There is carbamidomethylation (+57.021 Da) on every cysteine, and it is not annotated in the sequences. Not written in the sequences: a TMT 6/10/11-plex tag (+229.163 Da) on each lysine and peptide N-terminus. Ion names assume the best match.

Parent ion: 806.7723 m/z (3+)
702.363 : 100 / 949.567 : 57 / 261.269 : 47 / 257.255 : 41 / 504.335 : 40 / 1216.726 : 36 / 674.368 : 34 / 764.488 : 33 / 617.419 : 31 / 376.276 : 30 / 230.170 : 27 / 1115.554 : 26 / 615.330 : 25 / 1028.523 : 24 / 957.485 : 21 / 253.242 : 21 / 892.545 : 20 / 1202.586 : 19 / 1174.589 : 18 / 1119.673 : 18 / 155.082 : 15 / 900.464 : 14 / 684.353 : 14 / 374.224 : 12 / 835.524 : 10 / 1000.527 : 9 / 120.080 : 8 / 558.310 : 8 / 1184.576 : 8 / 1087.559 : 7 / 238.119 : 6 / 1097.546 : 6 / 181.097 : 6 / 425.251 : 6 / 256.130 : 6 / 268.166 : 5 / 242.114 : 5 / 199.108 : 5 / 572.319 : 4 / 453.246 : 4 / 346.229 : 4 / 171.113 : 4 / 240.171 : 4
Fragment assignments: {"120.080": "Imm-F", "155.082": "PG internal", "171.113": "GL internal", "181.097": "PT-H2O internal", "199.108": "PT internal", "230.170": "cleaved tag", "238.119": "PTG-H2O internal", "242.114": "PSG internal", "256.130": "PTG internal", "268.166": "PGL internal", "346.229": "a2", "374.224": "b2", "376.276": "y1", "453.246": "PGLGGA internal", "504.335": "y2", "558.310": "b4", "615.330": "b5", "617.419": "y3", "674.368": "a6", "684.353": "b6-H2O", "702.363": "b6", "764.488": "y4", "835.524": "y5", "892.545": "y6", "900.464": "b8", "949.567": "y7", "957.485": "b9", "1000.527": "a10", "1028.523": "b10", "1087.559": "a11", "1097.546": "b11-H2O", "1115.554": "b11", "1119.673": "y9", "1174.589": "a12", "1184.576": "b12-H2O", "1202.586": "b12", "1216.726": "y10"}
Proposed sequence: GSPSGSPTGASSPGLGGAFLQK
Assignment confidence: 0.99
Runners-up: none in contention
Matched intensity: 85%; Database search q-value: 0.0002

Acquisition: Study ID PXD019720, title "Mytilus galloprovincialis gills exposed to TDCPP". The sample was obtained from Mytilus galloprovincialis. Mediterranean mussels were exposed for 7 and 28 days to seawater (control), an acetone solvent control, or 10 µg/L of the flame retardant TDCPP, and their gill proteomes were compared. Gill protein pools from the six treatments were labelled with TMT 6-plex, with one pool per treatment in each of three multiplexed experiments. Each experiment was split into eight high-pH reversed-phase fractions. Sample conditions: run type: fraction series; material: gills; mixed conditions: control, solvent control (acetone) and TDCPP 10 µg/L at 7 and 28 days; extract: high pH reversed-phase peptide fraction; fraction: fraction 7. The proteins underwent trypsin digestion. Spectra were acquired on LTQ Orbitrap Elite.